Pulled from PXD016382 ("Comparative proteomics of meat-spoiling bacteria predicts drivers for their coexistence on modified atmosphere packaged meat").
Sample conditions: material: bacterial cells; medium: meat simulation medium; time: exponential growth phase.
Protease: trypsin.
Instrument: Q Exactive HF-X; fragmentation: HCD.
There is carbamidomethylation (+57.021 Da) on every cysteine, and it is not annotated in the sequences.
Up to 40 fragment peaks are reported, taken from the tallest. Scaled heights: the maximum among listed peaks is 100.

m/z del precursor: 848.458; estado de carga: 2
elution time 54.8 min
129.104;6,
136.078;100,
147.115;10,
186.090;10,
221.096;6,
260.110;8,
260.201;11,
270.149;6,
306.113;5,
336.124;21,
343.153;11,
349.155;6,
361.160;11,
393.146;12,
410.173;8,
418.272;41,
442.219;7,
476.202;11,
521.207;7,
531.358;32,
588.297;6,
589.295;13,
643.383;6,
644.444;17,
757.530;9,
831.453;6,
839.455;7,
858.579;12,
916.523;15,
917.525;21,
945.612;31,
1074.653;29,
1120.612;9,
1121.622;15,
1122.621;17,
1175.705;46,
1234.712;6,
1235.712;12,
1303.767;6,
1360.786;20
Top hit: DGYGQTESTLIIGTLK, probability 0.99
Modified residues: none
Formula: C74H122N18O27
Calculated mass: 1694.8727 Da
Bonds covered: 12 of 15
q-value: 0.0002
Measured neutral mass: 1694.901 Da
Ions assigned: y1-18 = 129.104; imm(Y) = 136.078; y1 = 147.115; int. GQ = 186.090; int. GY = 221.096; y2 = 260.201; b3 = 336.124; int. YGQ = 349.155; b4 = 393.146; y4 = 418.272; b5 = 521.207; y5 = 531.358; y12-18(2+) = 643.383; y6 = 644.444; y7 = 757.530; prec-18(2+) = 839.455; y8 = 858.579; y9 = 945.612; y10 = 1074.653; y11 = 1175.705; y12 = 1303.767; y13 = 1360.786